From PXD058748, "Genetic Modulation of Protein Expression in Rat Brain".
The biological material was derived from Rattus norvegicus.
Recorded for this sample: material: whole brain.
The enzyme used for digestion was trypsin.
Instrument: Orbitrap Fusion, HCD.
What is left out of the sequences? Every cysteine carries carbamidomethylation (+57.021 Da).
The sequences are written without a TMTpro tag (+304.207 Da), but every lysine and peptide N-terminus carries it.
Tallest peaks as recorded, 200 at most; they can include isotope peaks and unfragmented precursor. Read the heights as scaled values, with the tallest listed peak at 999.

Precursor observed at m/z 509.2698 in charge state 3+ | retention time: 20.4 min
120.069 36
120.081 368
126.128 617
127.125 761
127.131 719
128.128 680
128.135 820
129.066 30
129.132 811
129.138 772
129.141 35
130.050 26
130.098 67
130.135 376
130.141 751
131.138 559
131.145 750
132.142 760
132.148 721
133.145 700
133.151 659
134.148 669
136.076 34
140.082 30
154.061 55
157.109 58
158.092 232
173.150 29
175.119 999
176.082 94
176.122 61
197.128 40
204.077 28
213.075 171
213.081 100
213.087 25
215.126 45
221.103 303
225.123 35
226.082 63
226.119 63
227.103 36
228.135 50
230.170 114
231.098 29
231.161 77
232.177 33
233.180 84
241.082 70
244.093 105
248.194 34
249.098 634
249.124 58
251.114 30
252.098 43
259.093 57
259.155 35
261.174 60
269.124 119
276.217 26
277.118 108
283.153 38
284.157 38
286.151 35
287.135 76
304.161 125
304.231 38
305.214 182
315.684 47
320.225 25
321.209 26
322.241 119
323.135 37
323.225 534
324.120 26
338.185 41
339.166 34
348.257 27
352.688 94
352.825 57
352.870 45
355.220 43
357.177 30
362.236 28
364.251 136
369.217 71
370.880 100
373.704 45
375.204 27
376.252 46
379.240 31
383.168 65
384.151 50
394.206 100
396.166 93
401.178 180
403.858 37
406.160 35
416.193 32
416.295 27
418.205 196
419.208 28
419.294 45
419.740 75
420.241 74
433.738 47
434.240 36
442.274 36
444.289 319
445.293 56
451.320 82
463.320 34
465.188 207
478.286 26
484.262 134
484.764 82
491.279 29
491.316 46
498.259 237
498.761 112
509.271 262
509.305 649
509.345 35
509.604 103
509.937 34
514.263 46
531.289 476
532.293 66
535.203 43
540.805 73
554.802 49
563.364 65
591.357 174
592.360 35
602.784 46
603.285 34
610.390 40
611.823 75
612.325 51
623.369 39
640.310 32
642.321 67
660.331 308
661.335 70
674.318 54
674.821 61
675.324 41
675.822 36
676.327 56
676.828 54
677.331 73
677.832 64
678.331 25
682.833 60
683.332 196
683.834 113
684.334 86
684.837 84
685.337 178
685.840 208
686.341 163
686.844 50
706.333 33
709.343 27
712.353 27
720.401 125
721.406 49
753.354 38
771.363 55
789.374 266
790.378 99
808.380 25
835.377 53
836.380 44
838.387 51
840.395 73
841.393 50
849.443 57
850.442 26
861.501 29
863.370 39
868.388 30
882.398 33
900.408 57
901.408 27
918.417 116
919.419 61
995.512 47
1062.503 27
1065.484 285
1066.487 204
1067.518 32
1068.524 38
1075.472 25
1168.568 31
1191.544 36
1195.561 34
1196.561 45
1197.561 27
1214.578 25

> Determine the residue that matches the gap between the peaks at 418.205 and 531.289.
The gap equals 113.084 and corresponds to leucine or isoleucine (L/I), which has a residue mass of 113.084.

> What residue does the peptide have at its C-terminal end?
R = arginine.

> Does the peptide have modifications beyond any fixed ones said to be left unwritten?
Modifications to report: none.

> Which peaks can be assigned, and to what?
* 175.119 = y(1)+ +R
* 304.161 = y(2)+ +E
* 418.205 = y(3)+ +N
* 531.289 = y(4)+ +L
* 660.331 = y(5)+ +E
* 789.374 = y(6)+ +E
* 918.417 = y(7)+ +E
* 1065.484 = y(8)+ +F
* 231.161 = b(1)++ +R
* 369.217 = b(3)++ +FE
* 433.738 = b(4)++ +E
* 995.512 = b(5)+ +E
* 498.259 = b(5)++
* 554.802 = b(6)++ +L
* 611.823 = b(7)++ +N
* 157.109 = y(1)-H2O+
* 158.092 = y(1)-NH3+
* 286.151 = y(2)-H2O+
* 287.135 = y(2)-NH3+
* 401.178 = y(3)-NH3+
* 514.263 = y(4)-NH3+
* 642.321 = y(5)-H2O+
* 771.363 = y(6)-H2O+
* 900.408 = y(7)-H2O+
* 591.357 = b(2)-NH3+
* 720.401 = b(3)-NH3+
* 849.443 = b(4)-NH3+
* 509.271 = precursor+++
* 226.082 = int NE-H2O
* 228.135 = int LN
* 231.098 = int EE-CO
* 241.082 = int EE-H2O
* 244.093 = int NE
* 249.124 = int FE-CO
* 259.093 = int EE
* 277.118 = int FE
* 339.166 = int ELN-H2O
* 357.177 = int ELN
* 406.160 = int FEE
* 535.203 = int FEEE
* 120.081 = Imm-F
* 305.214 = cleaved tag
* 126.128 = reporter
* 127.125 = reporter
* 127.131 = reporter
* 128.128 = reporter
* 128.135 = reporter
* 129.132 = reporter
* 129.138 = reporter
* 129.141 = reporter
* 130.135 = reporter
* 130.141 = reporter
* 131.138 = reporter
* 131.145 = reporter
* 132.142 = reporter
* 132.148 = reporter
* 133.145 = reporter
* 133.151 = reporter
* 134.148 = reporter
* 176.122 = y(1)+ M+1
* 419.208 = y(3)+ M+1
* 434.240 = b(4)++ M+1
* 498.761 = b(5)++ M+1
* 509.604 = precursor+++ M+1
* 509.937 = precursor+++ M+2
* 532.293 = y(4)+ M+1
* 592.360 = b(2)-NH3+ M+1
* 612.325 = b(7)++ M+1
* 661.335 = y(5)+ M+1
* 721.406 = b(3)-NH3+ M+1
* 790.378 = y(6)+ M+1
* 850.442 = b(4)-NH3+ M+1
* 901.408 = y(7)-H2O+ M+1
* 919.419 = y(7)+ M+1
* 1066.487 = y(8)+ M+1

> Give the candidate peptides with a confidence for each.
RFEEELNER, probability 0.99

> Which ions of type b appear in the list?
b1, b3, b4, b5, b6 and b7.

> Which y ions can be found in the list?
y1, y2, y3, y4, y5, y6, y7 and y8.

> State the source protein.
Adenylate cyclase type 2 (Adcy2, P26769), residues 547 to 555.

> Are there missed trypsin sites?
1, C-terminal to R1.